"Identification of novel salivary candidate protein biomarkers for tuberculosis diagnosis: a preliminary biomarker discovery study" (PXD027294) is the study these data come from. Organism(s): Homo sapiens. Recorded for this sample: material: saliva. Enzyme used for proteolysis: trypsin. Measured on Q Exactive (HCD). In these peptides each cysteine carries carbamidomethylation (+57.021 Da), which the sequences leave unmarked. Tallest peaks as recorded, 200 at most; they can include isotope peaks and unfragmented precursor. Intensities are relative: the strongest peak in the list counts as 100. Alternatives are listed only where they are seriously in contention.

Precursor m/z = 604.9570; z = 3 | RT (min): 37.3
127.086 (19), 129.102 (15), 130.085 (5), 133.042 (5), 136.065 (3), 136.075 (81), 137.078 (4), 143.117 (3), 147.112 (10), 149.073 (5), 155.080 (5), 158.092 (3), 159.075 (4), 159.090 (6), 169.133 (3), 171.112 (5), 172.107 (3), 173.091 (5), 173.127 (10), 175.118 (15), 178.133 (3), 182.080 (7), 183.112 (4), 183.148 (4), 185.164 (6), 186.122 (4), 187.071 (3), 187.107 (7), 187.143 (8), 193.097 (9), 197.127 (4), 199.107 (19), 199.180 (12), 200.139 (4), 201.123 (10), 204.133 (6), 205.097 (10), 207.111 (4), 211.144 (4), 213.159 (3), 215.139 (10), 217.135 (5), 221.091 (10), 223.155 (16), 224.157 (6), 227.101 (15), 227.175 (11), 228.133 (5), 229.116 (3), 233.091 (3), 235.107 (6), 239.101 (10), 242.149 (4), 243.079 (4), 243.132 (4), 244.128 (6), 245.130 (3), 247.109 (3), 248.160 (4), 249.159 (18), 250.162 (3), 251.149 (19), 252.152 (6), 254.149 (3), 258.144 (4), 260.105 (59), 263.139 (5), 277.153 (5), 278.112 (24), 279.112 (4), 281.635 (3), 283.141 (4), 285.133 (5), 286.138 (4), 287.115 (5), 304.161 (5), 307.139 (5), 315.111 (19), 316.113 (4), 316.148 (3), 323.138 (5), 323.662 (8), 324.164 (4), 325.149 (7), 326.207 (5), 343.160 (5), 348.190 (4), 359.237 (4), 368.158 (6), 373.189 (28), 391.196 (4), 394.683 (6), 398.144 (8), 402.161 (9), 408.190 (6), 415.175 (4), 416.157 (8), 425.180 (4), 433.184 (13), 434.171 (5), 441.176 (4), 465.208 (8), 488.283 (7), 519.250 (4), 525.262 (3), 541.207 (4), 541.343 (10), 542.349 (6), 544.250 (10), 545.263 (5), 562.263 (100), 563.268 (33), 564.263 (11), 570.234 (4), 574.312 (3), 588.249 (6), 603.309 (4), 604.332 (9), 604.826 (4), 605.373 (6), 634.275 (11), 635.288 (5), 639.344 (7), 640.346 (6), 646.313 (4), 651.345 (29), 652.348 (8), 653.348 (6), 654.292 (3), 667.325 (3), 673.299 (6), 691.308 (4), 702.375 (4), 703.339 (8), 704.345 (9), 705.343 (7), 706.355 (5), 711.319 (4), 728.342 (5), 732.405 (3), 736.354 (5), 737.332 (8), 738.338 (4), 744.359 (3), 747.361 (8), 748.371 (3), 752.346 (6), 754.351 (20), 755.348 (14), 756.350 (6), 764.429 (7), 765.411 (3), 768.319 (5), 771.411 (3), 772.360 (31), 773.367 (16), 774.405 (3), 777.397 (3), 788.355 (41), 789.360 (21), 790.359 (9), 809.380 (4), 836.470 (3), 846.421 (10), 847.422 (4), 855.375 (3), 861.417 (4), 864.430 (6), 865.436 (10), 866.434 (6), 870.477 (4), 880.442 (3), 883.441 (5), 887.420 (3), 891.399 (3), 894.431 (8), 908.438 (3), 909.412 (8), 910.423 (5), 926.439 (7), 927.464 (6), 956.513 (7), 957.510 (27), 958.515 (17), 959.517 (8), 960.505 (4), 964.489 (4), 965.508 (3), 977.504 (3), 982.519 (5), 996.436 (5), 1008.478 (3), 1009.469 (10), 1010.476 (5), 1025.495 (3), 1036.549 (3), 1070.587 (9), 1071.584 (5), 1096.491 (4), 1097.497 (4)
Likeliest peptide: IPEPGCTK(+43.01)VPEPGCTK 0.35
Neutral mass: 1811.849 Da
Annotated peaks:
m/z 147.112: y_1
m/z 248.160: y_2
m/z 408.190: y_3
m/z 465.208: y_4
m/z 562.263: y_5
m/z 281.635: y_5 2+
m/z 691.308: y_6
m/z 788.355: y_7
m/z 394.683: y_7 2+
m/z 887.420: y_8
m/z 737.332: y_13 2+
m/z 211.144: b_2
m/z 654.292: b_6
m/z 926.439: b_8
m/z 1025.495: b_9
m/z 703.339: b_13 2+
m/z 129.102: y_1-H2O
m/z 130.085: y_1-NH3
m/z 544.250: y_5-H2O
m/z 673.299: y_6-H2O
m/z 728.342: y_13-H2O 2+
m/z 908.438: b_8-H2O
m/z 909.412: b_8-NH3
m/z 1008.478: b_9-NH3
m/z 183.148: a_2
m/z 133.042: imm. C(cam)
m/z 563.268: y_5 isotope
m/z 789.360: y_7 isotope
m/z 790.359: y_7 2nd isotope
m/z 910.423: b_8-NH3 isotope